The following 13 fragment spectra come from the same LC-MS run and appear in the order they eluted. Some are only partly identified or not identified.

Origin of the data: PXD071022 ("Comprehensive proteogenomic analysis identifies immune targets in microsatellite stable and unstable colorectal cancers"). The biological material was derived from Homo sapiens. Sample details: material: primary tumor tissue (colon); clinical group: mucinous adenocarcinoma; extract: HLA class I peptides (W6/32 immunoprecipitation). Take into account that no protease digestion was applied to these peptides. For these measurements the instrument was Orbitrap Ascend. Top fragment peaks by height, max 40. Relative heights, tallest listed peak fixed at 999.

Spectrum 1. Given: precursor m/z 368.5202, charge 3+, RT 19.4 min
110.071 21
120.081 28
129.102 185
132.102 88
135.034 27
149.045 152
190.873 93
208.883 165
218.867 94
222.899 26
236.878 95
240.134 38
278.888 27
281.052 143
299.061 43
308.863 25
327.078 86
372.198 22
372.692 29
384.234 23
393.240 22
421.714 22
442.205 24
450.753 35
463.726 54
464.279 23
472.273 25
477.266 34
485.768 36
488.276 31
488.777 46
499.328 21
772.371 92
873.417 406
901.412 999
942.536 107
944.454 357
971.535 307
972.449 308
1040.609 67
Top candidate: SQRDREEAL [high, 95%]
Precursor error: +1.9 ppm
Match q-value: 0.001
Labelled peaks:
132.102 → y(1)
372.198 → b(3)
442.205 → b(7)-H2O++
772.371 → b(6)
873.417 → a(7)
901.412 → b(7)
944.454 → a(8)
972.449 → b(8)

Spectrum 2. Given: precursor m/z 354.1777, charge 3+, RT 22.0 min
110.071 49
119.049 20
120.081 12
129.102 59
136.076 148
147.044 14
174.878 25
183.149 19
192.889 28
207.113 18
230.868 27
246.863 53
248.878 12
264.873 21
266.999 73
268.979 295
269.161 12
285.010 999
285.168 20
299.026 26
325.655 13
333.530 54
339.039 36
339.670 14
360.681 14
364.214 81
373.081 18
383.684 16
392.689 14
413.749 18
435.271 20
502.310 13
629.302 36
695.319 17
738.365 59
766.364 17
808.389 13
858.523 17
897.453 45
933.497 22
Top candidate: YAQDRASHL [high, 90%]
Precursor error: +1.4 ppm
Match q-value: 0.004
Protein's organism: Homo sapiens
Labelled peaks:
110.071 → imm. H
136.076 → imm. Y
207.113 → a(2)
269.161 → y(2)
897.453 → y(8)

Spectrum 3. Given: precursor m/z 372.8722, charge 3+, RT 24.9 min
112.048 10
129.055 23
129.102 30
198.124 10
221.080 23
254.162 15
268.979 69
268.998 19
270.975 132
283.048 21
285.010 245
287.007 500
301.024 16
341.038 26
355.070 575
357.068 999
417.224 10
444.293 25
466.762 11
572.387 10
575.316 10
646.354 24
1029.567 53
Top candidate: SPASKAARESL [high, 90%]
Precursor error: +1.1 ppm
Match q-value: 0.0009
Protein's organism: Homo sapiens
Labelled peaks:
466.762 → y(9)++
575.316 → y(5)
646.354 → y(6)
1029.567 → y(10)

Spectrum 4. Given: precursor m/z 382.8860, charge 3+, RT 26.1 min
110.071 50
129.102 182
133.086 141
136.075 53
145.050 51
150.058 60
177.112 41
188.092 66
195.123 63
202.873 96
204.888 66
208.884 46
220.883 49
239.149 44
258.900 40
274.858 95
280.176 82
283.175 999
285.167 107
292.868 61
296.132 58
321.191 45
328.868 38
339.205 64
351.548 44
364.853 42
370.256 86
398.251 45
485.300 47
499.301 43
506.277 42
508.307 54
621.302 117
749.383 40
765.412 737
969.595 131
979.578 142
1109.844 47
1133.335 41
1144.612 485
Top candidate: RQIKDRVTM [very high, 99%]
Precursor error: +2.0 ppm
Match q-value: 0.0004
Protein's organism: Homo sapiens
Labelled peaks:
150.058 → y(1)
285.167 → b(2)
321.191 → b(5)++
370.256 → a(3)
398.251 → b(3)
499.301 → b(8)++
506.277 → y(4)
621.302 → y(5)
979.578 → b(8)-H2O

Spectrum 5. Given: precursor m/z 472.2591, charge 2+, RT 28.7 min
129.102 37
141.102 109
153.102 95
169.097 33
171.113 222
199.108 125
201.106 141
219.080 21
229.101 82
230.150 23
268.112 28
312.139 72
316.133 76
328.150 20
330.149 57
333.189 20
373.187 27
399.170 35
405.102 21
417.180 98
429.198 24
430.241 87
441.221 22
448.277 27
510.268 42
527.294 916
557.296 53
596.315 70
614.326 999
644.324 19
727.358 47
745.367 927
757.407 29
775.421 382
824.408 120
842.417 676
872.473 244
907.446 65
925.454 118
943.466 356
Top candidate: APPTETKSL [high, 90%]
Precursor error: +1.5 ppm
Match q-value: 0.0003
Protein's organism: Homo sapiens
Labelled peaks:
141.102 → a(2)
169.097 → b(2)
448.277 → y(4)
757.407 → y(7)-H2O
775.421 → y(7)
872.473 → y(8)

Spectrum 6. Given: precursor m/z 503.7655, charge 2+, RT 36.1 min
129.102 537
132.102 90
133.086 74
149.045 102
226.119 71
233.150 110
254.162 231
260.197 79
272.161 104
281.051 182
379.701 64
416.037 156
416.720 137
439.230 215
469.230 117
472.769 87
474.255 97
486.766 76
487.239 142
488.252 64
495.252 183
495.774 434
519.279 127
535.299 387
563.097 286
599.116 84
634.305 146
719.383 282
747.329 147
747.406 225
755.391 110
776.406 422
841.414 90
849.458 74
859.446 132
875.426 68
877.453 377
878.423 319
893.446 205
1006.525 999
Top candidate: KMIDSGDKL [very high, 99%]
Precursor error: -0.0 ppm
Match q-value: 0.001
Protein's organism: Homo sapiens
Labelled peaks:
132.102 → y(1)
260.197 → y(2)
488.252 → b(4)
495.252 → precursor-NH3++
519.279 → y(5)
634.305 → y(6)
747.329 → b(7)
875.426 → b(8)
878.423 → y(8)
1006.525 → precursor

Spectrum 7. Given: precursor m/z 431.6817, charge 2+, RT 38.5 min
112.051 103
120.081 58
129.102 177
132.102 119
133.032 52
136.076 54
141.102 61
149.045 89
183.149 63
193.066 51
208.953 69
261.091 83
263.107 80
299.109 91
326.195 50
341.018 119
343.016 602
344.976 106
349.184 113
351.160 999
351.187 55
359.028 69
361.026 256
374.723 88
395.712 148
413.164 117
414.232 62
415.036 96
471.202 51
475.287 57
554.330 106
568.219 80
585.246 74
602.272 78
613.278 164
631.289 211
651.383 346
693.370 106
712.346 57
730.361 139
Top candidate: NPMGAGGQM [high, 90%]
Precursor error: +1.8 ppm
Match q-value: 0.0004
Protein's organism: Homo sapiens
Labelled peaks:
261.091 → y(2)-NH3
471.202 → b(5)
568.219 → b(7)-NH3
585.246 → b(7)

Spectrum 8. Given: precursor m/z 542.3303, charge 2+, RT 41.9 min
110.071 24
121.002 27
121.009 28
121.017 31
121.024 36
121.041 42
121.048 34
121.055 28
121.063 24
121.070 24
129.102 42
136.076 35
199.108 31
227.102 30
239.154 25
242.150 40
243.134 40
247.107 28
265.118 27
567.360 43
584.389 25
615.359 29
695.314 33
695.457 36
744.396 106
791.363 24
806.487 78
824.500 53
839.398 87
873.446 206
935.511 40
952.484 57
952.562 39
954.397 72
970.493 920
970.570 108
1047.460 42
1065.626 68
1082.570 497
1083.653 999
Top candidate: RPVLTKEQL [high, 90%]
Precursor error: +1.2 ppm
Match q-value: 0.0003
Protein's organism: Homo sapiens
Labelled peaks:
242.150 → y(2)-H2O
243.134 → y(2)-NH3
567.360 → b(5)
695.457 → b(6)
806.487 → b(7)-H2O
824.500 → b(7)
952.562 → b(8)
1083.653 → precursor

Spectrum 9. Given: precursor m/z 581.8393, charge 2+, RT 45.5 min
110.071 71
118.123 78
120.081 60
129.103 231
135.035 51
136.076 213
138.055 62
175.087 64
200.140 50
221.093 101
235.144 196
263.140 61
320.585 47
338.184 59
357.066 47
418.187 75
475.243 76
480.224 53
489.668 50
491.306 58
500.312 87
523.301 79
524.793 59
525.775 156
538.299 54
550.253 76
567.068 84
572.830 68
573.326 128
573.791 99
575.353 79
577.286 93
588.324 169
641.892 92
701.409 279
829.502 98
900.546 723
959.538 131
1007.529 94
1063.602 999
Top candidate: VYAKLLHRY [very high, 99%]
Precursor error: -1.6 ppm
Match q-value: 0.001
Protein's organism: Homo sapiens
Labelled peaks:
110.071 → imm. H
136.076 → imm. Y
200.140 → internal AK
235.144 → a(2)
263.140 → b(2)
338.184 → y(2)
475.243 → y(3)
491.306 → b(8)++
572.830 → precursor-H2O++
573.326 → precursor-NH3++
575.353 → b(5)
588.324 → y(4)
701.409 → y(5)
829.502 → y(6)
900.546 → y(7)
1063.602 → y(8)

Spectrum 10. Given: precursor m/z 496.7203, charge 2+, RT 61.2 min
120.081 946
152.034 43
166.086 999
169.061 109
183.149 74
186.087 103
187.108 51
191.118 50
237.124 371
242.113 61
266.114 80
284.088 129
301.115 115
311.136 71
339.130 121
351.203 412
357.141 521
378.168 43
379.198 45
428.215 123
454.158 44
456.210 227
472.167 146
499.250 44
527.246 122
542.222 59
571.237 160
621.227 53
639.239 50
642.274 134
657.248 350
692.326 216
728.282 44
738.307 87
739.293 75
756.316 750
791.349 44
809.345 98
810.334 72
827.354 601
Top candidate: GQDPGSDVAF [very high, 99%]
Precursor error: +1.4 ppm
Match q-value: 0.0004
Protein's organism: Homo sapiens
Labelled peaks:
120.081 → imm. F
166.086 → y(1)
169.061 → b(2)-NH3
186.087 → b(2)
237.124 → y(2)
242.113 → internal PGS
284.088 → b(3)-NH3
301.115 → b(3)
357.141 → internal DPGS
456.210 → internal PGSDV
527.246 → internal PGSDVA
542.222 → b(6)
639.239 → b(7)-H2O
657.248 → b(7)
692.326 → y(7)
738.307 → b(8)-H2O
739.293 → b(8)-NH3
756.316 → b(8)
809.345 → b(9)-H2O
810.334 → b(9)-NH3
827.354 → b(9)

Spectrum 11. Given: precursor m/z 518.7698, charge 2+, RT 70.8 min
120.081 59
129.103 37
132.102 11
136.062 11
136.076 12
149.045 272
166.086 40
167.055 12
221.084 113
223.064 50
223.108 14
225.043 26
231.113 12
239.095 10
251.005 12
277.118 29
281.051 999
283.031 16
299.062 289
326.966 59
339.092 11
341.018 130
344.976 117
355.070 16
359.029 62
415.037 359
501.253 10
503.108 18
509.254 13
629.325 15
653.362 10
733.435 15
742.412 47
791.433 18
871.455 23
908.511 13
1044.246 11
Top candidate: KNIDGTIEF [moderate, 75%]; or GKNEVTLEF [very low, 15%]
The fragments do not clearly separate these candidates.
Labelled peaks, assuming the first:
120.081 → imm. F
166.086 → y(1)
277.118 → y(2)-H2O
509.254 → y(4)
629.325 → b(6)
742.412 → b(7)
871.455 → b(8)

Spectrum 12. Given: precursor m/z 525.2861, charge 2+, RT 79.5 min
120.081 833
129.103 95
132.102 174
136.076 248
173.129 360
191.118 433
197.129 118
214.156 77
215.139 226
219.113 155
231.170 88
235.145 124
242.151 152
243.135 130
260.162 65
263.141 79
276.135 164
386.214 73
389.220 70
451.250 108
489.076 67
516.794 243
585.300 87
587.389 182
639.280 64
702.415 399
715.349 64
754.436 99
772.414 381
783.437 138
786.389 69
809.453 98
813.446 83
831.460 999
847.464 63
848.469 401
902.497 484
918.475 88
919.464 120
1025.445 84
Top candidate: FAEDSLRVI [very high, 99%]
Precursor error: +2.2 ppm
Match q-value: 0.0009
Protein's organism: Homo sapiens
Labelled peaks:
120.081 → imm. F
132.102 → y(1)
191.118 → a(2)
219.113 → b(2)
231.170 → y(2)
587.389 → y(5)
702.415 → y(6)
813.446 → y(7)-H2O
831.460 → y(7)
902.497 → y(8)
918.475 → b(8)

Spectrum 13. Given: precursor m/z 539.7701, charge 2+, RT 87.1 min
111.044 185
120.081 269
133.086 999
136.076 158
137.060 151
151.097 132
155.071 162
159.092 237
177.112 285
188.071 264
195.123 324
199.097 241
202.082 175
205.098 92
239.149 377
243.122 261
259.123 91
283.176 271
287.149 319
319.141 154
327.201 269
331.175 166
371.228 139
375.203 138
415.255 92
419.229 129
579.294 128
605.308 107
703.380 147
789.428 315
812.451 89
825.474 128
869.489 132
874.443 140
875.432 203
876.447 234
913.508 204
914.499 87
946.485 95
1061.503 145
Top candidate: KQEIGFGNW [high, 90%]
Precursor error: +1.2 ppm
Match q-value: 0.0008
Protein's organism: Homo sapiens
Labelled peaks:
120.081 → imm. F
159.092 → imm. W
205.098 → y(1)
239.149 → b(2)-H2O
319.141 → y(2)
703.380 → b(6)
874.443 → b(8)